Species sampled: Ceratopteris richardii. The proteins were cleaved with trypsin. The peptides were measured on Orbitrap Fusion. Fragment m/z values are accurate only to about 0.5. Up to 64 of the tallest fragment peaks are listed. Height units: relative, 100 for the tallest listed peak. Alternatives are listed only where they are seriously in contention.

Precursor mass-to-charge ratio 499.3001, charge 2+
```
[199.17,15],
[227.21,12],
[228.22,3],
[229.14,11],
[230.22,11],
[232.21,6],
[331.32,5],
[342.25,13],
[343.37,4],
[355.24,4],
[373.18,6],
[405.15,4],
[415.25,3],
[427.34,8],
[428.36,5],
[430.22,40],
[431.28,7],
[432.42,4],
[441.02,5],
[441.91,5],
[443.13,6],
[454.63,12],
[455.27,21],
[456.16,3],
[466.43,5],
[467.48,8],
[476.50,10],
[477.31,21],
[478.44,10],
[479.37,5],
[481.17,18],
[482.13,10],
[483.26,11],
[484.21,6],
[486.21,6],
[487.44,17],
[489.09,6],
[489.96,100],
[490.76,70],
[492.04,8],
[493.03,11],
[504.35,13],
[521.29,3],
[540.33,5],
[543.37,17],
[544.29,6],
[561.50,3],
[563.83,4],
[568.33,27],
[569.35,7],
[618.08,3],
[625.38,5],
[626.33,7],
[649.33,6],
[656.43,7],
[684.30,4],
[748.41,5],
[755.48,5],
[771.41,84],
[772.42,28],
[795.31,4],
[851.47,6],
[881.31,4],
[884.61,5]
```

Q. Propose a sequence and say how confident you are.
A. LLDLLGPEK
ID confidence: 99%

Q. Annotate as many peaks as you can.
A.
- 199.17: a2
- 227.21: b2
- 342.25: b3
- 355.24: y3-18
- 373.18: y3
- 430.22: y4
- 431.28: y4 isotope
- 455.27: b4
- 456.16: b4 isotope
- 489.96: precursor-18(2+)
- 540.33: a5
- 543.37: y5
- 544.29: y5 isotope
- 568.33: b5
- 569.35: b5 isotope
- 625.38: b6
- 656.43: y6
- 771.41: y7
- 772.42: y7 isotope
- 851.47: b8

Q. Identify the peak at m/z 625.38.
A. Ion b6 is the peak at m/z 625.38: the first 6 residues (LLDLLG), charge 1+.

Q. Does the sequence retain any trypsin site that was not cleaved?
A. Missed sites: 0.